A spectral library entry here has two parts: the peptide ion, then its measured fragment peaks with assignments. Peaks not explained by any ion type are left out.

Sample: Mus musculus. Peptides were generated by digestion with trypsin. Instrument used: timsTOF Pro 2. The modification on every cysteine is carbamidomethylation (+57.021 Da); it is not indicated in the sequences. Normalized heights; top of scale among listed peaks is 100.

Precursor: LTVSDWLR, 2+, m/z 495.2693
271.171, 19 = y2-17
288.203, 8 = y2
302.111, 4 = DW internal
457.249, 15 = y3-17
474.278, 68 = y3
572.276, 6 = y4-17
589.305, 17 = y4
676.336, 96 = y5
757.401, 7 = y6-18
775.408, 100 = y6
858.433, 9 = y7-18
876.464, 51 = y7
Match confidence: 99%